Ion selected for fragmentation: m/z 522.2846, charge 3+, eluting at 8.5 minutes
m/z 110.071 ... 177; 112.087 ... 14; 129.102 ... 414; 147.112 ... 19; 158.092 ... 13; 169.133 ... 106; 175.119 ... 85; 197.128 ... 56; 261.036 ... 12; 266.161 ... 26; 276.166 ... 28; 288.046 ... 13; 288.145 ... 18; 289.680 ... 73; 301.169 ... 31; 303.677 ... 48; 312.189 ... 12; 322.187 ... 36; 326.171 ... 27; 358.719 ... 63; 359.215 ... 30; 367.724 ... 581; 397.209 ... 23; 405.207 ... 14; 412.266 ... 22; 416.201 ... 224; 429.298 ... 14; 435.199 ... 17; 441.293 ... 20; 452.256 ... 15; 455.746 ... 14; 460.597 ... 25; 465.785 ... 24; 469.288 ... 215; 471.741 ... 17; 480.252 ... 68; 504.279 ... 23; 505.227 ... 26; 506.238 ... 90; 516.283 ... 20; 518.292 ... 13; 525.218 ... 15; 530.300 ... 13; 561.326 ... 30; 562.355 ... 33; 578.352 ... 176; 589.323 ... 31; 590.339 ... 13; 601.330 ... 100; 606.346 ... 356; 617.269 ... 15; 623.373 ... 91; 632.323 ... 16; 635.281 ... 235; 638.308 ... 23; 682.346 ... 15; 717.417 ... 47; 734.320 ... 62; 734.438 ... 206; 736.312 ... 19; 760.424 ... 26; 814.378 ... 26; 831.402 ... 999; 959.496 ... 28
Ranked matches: {"RALAGHKPVEAMER": "99%"}
Modifications: none
Calculated mass: 1563.8304 Da
Precursor mass error: +1.0 ppm
Cleavages seen: 8 of 13
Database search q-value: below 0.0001
From protein: Transcription termination factor Rho (rho, B2UQ10)
Position in protein: 624-637
Organism: Akkermansia muciniphila
Assignments: 110.071 is immonium H, 112.087 is immonium R-NH3, 158.092 is y1-NH3, 169.133 is int PV-CO, 175.119 is y1, 197.128 is int PV, 266.161 is int HK, 303.677 is b6++, 326.171 is int PVE, 358.719 is b7-H2O++, 359.215 is b7-NH3++, 367.724 is b7++, 397.209 is int PVEA, 412.266 is b4, 416.201 is y7++, 435.199 is y3, 441.293 is a5, 452.256 is b5-NH3, 465.785 is b9++, 469.288 is b5, 471.741 is y8-NH3++, 480.252 is y8++, 506.238 is y4, 516.283 is prec-H2O+++, 578.352 is a6, 589.323 is b6-NH3, 606.346 is b6, 617.269 is y5-H2O, 635.281 is y5, 717.417 is b7-NH3, 734.438 is b7, 814.378 is y7-NH3, 831.402 is y7, 959.496 is y8

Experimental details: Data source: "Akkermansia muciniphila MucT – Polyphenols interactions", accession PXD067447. The biological material was derived from Akkermansia muciniphila ATCC BAA-835. The sample: strain: MucT (ATCC BAA-835); material: cells; medium: basal medium; treatment: vehicle control; time: 12 h. The protein sample was treated with trypsin for digestion. Fragmentation by HCD; spectra measured on Orbitrap Exploris 480.